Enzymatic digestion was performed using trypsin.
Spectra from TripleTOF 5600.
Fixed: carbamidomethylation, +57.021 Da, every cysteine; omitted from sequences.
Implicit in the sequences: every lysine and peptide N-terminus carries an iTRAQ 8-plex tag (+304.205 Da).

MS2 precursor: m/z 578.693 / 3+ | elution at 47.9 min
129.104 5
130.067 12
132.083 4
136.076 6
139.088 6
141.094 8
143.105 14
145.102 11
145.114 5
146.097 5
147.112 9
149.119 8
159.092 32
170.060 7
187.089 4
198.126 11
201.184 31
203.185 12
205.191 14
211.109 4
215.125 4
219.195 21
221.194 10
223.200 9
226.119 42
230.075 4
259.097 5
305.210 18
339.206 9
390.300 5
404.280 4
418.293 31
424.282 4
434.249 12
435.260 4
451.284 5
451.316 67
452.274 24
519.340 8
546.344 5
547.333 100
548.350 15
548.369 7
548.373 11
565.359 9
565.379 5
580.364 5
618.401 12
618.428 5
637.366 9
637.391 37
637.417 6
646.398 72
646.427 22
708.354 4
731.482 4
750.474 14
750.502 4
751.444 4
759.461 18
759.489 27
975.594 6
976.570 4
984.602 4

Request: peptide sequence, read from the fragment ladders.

The precursor, m/z 578.693 with charge state 3+, has neutral mass 1733.057 Da.

y series (read from the C-terminus; start 19.018, water plus a proton):
y1 451.316: +432.298 = K(+304.21)
y2 637.391: +186.075 = W
y3 750.474: +113.083 = L/I
y5 975.594: +225.120 = a gap that could be P + Q
Between the last y ion and the whole peptide (MH+): 758.47 = a gap (residues unknown)

b series, read from the N-terminus, starting from a proton (1.007):
b1 418.293: +417.286 = L/I with the terminal +304.21
b2 547.333: +129.040 = E
b3 646.398: +99.065 = V
b4 759.489: +113.091 = L/I
b6 984.602: +225.113 = a gap that could be P + Q
From the last b ion to the whole peptide (MH+, less water): 731.45 = a gap (residues unknown)

The steps fix LEVL[225.113]LWK, where a mass stands for residues that they leave open. L stands for leucine or isoleucine, which have the same mass.

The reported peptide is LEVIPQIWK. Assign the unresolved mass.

PQ accounts for the 225.113 gap (calc. 225.111).
The whole peptide comes to 1733.070 Da, against 1733.057 measured.

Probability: 99%
Annotated peaks: 451.316 (y1), 637.391 (y2), 750.474 (y3), 975.594 (y5), 418.293 (b1), 547.333 (b2), 646.398 (b3), 759.489 (b4), 984.602 (b6), 390.300 (a1), 519.340 (a2), 618.401 (a3), 159.092 (immonium W), 305.210 (cleaved tag)